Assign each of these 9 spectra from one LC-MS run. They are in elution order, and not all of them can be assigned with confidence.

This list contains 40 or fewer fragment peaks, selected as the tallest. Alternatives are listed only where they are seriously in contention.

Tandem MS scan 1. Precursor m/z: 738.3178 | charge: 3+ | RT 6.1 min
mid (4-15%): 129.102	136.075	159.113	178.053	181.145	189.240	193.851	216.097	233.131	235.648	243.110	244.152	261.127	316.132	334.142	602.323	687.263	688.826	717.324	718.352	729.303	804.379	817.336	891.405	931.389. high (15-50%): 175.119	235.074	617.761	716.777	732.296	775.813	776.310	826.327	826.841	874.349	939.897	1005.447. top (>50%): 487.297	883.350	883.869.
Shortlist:
1. VSM[+15.9949]LNTSNDGGDNSSDDPSKR isolated at M+1 | 99%
Monoisotopic mass: 2210.9346 Da; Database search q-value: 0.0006
Fragment ions: 175.119 [y1], 487.297 [y4], 244.152 [y4²⁺], 602.323 [y5], 804.379 [y7], 891.405 [y8], 1005.447 [y9], 617.761 [y12²⁺], 732.296 [y14²⁺], 775.813 [y15²⁺], 826.327 [y16²⁺], 883.350 [y17²⁺], 939.897 [y18²⁺], 334.142 [b3], 817.336 [y16-H2O²⁺], 874.349 [y17-H2O²⁺], 931.389 [y18-NH3²⁺], 316.132 [b3-H2O], 159.113 [a2], 216.097 [internal NT], 233.131 [internal M[+15.9949]L-CO], 235.074 [internal SM[+15.9949]], 261.127 [internal M[+15.9949]L], 776.310 [y15²⁺ isotope]

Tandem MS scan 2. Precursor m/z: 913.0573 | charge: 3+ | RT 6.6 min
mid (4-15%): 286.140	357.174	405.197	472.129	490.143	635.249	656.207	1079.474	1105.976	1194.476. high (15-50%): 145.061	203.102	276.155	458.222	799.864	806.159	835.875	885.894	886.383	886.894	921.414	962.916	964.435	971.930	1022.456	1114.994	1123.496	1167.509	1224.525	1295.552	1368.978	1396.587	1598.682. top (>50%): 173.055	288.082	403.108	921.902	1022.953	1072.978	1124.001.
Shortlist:
1. DGDDSTTTTATATTTTDDSTENKEEK isolated at M+2 | 99%
Monoisotopic mass: 2734.1424 Da; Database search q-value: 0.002
Fragment ions: 276.155 [y2], 405.197 [y3], 203.102 [y3²⁺], 964.435 [y8], 1079.474 [y9], 1295.552 [y11], 1396.587 [y12], 1598.682 [y14], 799.864 [y14²⁺], 885.894 [y16²⁺], 921.414 [y17²⁺], 971.930 [y18²⁺], 1022.456 [y19²⁺], 1072.978 [y20²⁺], 1123.496 [y21²⁺], 1224.525 [y23²⁺], 173.055 [b2], 288.082 [b3], 403.108 [b4], 490.143 [b5], 962.916 [y18-H2O²⁺], 1114.994 [y21-NH3²⁺], 472.129 [b5-H2O], 145.061 [a2], 1022.953 [y19²⁺ isotope], 1124.001 [y21²⁺ isotope]

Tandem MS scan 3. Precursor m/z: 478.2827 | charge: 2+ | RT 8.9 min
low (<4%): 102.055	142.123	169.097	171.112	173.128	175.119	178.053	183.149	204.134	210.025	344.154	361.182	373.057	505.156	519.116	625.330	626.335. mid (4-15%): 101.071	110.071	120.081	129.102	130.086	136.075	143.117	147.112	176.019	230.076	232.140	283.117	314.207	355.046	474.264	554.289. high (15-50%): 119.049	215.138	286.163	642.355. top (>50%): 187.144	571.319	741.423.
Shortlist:
1. TIVAPIE[+57.0215]R | 70%
Fragment ions: 175.119 [y1], 361.182 [y2], 474.264 [y3], 571.319 [y4], 286.163 [y4²⁺], 642.355 [y5], 741.423 [y6], 215.138 [b2], 314.207 [b3], 344.154 [y2-NH3], 554.289 [y4-NH3], 625.330 [y5-NH3], 187.144 [a2], 143.117 [internal VA-CO], 169.097 [internal AP], 171.112 [internal VA]

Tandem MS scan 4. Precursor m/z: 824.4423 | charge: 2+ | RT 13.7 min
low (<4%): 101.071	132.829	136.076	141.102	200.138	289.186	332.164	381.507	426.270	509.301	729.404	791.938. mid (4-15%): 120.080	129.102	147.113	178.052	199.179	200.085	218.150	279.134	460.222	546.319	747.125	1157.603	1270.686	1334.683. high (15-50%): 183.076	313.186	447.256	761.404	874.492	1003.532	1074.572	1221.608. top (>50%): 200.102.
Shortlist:
1. AQIIM[+15.9949]AELNTVGTAAK isolated at M+1 | 99%
Monoisotopic mass: 1645.8709 Da; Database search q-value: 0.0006
Fragment ions: 147.113 [y1], 218.150 [y2], 289.186 [y3], 447.256 [y5], 546.319 [y6], 761.404 [y8], 874.492 [y9], 1003.532 [y10], 1074.572 [y11], 1221.608 [y12], 1334.683 [y13], 200.102 [b2], 313.186 [b3], 426.270 [b4], 129.102 [y1-H2O], 200.138 [y2-H2O], 1157.603 [y12-CH4SO], 1270.686 [y13-CH4SO], 183.076 [b2-NH3], 791.938 [p-CH4SO²⁺], 332.164 [internal IM[+15.9949]A], 101.071 [immonium Q]

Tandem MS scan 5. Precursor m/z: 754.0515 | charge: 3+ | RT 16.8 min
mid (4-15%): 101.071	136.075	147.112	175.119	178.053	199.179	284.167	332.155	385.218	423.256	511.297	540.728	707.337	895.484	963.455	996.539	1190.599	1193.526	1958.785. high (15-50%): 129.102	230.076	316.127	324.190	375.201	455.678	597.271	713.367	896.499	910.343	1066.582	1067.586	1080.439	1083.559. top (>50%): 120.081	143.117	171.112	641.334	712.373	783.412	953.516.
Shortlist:
1. AVFGVC[+57.0215]M[+15.9949]GNQLLGLAAGAQTHK isolated at M+1 | 99%
Monoisotopic mass: 2258.1300 Da; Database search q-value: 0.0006
Fragment ions: 147.112 [y1], 284.167 [y2], 385.218 [y3], 641.334 [y6], 712.373 [y7], 783.412 [y8], 896.499 [y9], 953.516 [y10], 1066.582 [y11], 171.112 [b2], 375.201 [b4], 1080.439 [b10], 1193.526 [b11], 129.102 [y1-H2O], 143.117 [a2], 101.071 [immonium Q], 120.081 [immonium F], 1067.586 [y11 isotope]

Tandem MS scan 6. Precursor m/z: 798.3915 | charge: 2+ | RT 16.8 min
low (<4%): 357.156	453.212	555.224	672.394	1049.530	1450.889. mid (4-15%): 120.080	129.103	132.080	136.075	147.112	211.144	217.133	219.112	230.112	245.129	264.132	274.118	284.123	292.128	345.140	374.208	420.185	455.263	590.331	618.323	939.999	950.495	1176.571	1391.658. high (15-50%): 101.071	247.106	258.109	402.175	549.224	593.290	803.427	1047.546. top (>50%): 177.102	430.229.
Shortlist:
1. [+57.0215]-FSQEPFPLYPGEK | 70%
Fragment ions: 147.112 [y1], 430.229 [y4], 593.290 [y5], 803.427 [y7], 950.495 [y8], 1047.546 [y9], 292.128 [b2], 420.185 [b3], 549.224 [b4], 129.103 [y1-H2O], 274.118 [b2-H2O], 402.175 [b3-H2O], 177.102 [a1], 264.132 [a2], 211.144 [internal PL], 217.133 [internal PF-CO], 230.112 [internal QE-CO], 245.129 [internal PF], 258.109 [internal QE], 284.123 [internal PGE], 345.140 [internal SQE], 374.208 [internal PLY], 455.263 [internal PFPL], 618.323 [internal PFPLY], 101.071 [immonium Q], 120.080 [immonium F], 136.075 [immonium Y]

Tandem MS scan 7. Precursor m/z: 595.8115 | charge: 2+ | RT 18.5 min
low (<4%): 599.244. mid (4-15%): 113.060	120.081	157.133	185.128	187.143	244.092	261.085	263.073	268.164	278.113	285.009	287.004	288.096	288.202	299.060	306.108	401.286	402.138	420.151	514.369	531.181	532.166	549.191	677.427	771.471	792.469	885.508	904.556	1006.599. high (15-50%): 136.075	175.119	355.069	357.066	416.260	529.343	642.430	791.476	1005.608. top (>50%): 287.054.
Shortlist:
1. [+27.9949]-NYNELIQLR | 85%
Monoisotopic mass: 1189.6091 Da; Precursor mass error: -0.6 ppm; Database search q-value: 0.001
Fragment ions: 175.119 [y1], 288.202 [y2], 416.260 [y3], 529.343 [y4], 642.430 [y5], 771.471 [y6], 885.508 [y7], 306.108 [b2], 420.151 [b3], 549.191 [b4], 288.096 [b2-H2O], 402.138 [b3-H2O], 531.181 [b4-H2O], 532.166 [b4-NH3], 278.113 [a2], 244.092 [internal NE], 136.075 [immonium Y]

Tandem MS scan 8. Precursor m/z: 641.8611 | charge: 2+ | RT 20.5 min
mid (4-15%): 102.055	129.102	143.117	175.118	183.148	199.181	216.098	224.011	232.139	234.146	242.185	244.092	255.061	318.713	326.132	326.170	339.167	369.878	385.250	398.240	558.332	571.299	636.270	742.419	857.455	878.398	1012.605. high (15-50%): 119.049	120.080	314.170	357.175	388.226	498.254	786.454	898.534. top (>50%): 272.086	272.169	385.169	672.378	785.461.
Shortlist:
1. [+27.9949]-NELLINGLGVGR | 85%
Monoisotopic mass: 1281.7041 Da; Precursor mass error: +2.8 ppm; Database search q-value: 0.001
Fragment ions: 175.118 [y1], 232.139 [y2], 388.226 [y4], 558.332 [y6], 672.378 [y7], 785.461 [y8], 898.534 [y9], 272.086 [b2], 385.169 [b3], 498.254 [b4], 255.061 [b2-NH3], 244.092 [a2], 357.175 [a3], 398.240 [internal LING], 102.055 [immonium E]

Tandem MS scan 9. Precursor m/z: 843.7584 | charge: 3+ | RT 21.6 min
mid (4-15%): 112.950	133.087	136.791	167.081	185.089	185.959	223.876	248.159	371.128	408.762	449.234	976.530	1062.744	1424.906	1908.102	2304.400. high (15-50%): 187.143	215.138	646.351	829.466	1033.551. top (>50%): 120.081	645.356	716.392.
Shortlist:
1. TITQEFTFDDPSIGFIAPVSNTK isolated at M+1 | 90%
Monoisotopic mass: 2527.2482 Da; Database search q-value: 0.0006
Fragment ions: 248.159 [y2], 449.234 [y4], 645.356 [y6], 716.392 [y7], 829.466 [y8], 976.530 [y9], 1033.551 [y10], 215.138 [b2], 187.143 [a2], 167.081 [internal PS-H2O], 185.089 [internal PS], 120.081 [immonium F]

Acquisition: The study covers Dictyostelium discoideum and Salmonella enterica subsp. enterica serovar Typhimurium str. 14028S. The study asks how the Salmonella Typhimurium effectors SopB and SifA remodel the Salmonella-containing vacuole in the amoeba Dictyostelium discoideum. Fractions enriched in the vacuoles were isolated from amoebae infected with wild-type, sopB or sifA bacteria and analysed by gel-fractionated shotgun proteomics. Sample conditions: fraction: gel slice 1. The digesting enzyme was trypsin. The measurements used Q Exactive as the mass spectrometer and HCD for fragmentation.